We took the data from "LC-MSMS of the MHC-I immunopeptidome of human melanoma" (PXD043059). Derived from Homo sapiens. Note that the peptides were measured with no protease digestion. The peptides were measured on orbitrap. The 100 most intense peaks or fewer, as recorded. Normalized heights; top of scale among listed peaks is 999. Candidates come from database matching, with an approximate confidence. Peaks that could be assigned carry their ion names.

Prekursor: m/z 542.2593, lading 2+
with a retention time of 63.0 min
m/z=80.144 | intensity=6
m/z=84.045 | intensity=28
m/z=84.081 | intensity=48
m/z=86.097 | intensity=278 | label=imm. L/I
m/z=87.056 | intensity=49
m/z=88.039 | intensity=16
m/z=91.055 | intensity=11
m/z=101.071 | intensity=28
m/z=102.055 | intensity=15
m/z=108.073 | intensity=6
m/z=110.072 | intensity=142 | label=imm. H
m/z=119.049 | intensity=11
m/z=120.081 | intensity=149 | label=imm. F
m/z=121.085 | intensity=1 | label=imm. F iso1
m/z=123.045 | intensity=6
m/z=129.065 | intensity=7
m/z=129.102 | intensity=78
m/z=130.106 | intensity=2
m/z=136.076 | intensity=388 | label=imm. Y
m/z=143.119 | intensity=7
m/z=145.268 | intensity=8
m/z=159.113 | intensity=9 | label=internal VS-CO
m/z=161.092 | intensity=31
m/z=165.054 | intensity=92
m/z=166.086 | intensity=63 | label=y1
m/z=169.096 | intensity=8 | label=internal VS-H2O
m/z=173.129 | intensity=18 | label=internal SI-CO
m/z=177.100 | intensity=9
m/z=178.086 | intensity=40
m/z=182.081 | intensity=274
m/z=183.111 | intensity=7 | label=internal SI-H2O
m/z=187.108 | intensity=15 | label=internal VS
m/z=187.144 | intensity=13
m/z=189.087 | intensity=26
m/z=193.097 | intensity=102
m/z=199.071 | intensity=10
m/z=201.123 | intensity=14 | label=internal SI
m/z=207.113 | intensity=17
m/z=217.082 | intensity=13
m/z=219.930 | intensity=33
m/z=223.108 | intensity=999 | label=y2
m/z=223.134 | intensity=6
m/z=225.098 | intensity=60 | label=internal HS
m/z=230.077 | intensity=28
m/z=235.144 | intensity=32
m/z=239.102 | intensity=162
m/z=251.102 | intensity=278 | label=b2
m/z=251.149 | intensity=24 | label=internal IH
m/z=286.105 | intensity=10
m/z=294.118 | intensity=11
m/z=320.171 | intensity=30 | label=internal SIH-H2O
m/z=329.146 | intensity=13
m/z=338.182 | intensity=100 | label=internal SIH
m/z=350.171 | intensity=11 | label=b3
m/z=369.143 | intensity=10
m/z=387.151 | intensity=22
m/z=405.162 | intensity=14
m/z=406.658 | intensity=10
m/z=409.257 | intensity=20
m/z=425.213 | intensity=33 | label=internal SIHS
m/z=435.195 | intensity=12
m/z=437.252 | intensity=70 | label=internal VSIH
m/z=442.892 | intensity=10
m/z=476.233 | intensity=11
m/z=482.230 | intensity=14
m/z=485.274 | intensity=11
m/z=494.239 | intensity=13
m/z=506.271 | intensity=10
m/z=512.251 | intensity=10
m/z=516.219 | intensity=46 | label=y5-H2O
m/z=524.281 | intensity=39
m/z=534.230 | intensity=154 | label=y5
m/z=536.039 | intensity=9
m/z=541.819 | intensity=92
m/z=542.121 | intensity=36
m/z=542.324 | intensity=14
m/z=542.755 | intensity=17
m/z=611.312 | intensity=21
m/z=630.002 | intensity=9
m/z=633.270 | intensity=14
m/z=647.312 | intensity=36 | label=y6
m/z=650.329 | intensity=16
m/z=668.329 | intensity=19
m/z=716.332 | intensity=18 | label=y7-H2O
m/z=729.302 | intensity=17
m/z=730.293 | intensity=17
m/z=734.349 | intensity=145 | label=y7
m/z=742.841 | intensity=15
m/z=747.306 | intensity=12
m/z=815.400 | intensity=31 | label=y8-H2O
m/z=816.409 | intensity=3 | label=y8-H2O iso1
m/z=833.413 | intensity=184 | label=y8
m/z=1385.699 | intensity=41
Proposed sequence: SYVSIHSSGF (high)
Modified residues: none
Theoretical neutral mass: 1082.5033 Da
Precursor error: +0.7 ppm
Share of listed intensity explained: 65%